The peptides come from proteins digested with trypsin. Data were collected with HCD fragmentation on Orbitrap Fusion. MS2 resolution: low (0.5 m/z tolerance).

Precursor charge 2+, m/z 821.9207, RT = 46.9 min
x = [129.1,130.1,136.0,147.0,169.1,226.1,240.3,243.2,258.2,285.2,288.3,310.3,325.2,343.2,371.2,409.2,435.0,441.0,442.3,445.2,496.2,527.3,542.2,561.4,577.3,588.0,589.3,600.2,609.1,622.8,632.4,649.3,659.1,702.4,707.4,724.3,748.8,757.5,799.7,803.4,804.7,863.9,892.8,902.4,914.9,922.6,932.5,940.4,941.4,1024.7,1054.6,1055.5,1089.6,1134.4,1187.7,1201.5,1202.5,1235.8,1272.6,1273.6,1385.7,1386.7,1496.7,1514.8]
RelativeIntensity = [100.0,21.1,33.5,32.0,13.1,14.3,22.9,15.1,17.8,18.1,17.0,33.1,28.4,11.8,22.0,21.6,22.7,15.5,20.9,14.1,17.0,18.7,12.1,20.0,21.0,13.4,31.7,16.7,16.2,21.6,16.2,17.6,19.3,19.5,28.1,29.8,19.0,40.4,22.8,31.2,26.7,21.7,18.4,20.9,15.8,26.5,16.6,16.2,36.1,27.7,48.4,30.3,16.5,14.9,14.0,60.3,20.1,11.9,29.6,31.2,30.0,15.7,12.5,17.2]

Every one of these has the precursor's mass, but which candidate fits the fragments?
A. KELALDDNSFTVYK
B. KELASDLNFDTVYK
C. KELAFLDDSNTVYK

C fits best.

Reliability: 99%
Fragment annotation: y1-H2O (129.1) | Imm-Y (136.0) | y1 (147.0) | b2-H2O (240.3) | b2 (258.2) | y2 (310.3) | a3 (343.2) | b3 (371.2) | y3 (409.2) | b4 (442.3) | a5 (561.4) | b5 (589.3) | b6 (702.4) | b8 (932.5) | y8 (941.4) | y9 (1054.6) | y9 isotope (1055.5) | y10 (1201.5) | y10 isotope (1202.5) | y11 (1272.6) | y12 (1385.7) | y12 isotope (1386.7) | b13 (1496.7) | y13 (1514.8)